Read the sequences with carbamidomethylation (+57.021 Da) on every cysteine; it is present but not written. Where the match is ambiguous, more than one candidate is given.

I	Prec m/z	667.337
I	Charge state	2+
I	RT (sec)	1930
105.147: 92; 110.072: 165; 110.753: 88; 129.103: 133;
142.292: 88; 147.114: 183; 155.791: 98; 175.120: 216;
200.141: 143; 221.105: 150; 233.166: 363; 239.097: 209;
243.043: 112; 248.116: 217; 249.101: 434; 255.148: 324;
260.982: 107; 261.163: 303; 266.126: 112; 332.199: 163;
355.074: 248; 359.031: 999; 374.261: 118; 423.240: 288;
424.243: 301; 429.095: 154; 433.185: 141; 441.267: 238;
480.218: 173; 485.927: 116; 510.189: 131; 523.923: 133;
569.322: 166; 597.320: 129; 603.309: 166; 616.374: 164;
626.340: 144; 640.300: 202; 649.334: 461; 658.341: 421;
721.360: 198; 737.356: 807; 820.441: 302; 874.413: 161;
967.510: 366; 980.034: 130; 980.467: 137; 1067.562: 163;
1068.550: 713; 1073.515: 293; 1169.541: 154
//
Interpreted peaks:
- y1 +K, 147.114
- y6, 640.300
- y7 +P, 737.356
- y8 +H, 874.413
- y10 +AQ, 1073.515
- b2 +FL, 261.163
- b3 +A, 332.199
- b5 +QH, 597.320
- y1-H2O, 129.103
- b11-H2O, 1169.541
- a2, 233.166
- a5, 569.322
- prec-H2O²⁺, 658.341
- imm. H, 110.072
Interpretation: FLAQHPGYDASK (confidence 99%)
PTMs: none
Calculated mass: 1332.6463 Da
Matched intensity: 30%
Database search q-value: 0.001

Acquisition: Protease: trypsin. Precursors were fragmented using HCD; instrument: Orbitrap Fusion Lumos.